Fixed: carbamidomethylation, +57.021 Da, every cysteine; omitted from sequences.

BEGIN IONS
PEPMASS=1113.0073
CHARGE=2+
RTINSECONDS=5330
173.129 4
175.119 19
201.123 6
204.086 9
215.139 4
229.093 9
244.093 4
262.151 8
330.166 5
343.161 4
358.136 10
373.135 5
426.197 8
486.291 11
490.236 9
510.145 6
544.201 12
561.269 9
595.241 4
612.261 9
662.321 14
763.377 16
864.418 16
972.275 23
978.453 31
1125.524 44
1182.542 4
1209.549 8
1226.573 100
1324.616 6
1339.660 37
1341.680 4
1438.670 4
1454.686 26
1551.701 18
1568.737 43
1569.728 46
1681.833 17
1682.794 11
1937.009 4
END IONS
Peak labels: 175.119 = y1 +R; 262.151 = y2 +S; 490.236 = y4 +NN; 561.269 = y5 +A; 662.321 = y6 +T; 763.377 = y7 +T; 864.418 = y8 +T; 978.453 = y9 +N; 1125.524 = y10 +F; 1226.573 = y11 +T; 1339.660 = y12 +I; 1454.686 = y13 +D; 1568.737 = y14 +N; 544.201 = b5; 1209.549 = y11-NH3; 1551.701 = y14-NH3; 215.139 = internal-IT; 229.093 = internal-NN; 244.093 = internal-EN; 330.166 = internal-DIT; 343.161 = internal-IND; 358.136 = internal-ENN; 1569.728 = y14+i
First choice: GENNEINDITFNTTTANNSR, 99%
Molecular formula: C89H141N29O38; Calculated monoisotopic mass: 2223.9992 Da; Explained intensity: 78%; Bond coverage: 14 of 19; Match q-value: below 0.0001; Source protein: Putative 1-acylglycerol-3-phosphate acyltransferase (A0A3Q0KJG3); Position in protein: 437-456; Organism: Schistosoma mansoni; Residues whose order the peaks leave open: G1-E5

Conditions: Biological source: Schistosoma mansoni. Sample conditions: material: male head; time: adult, 45 days after mouse infection; sex: male. The enzyme used for digestion was trypsin.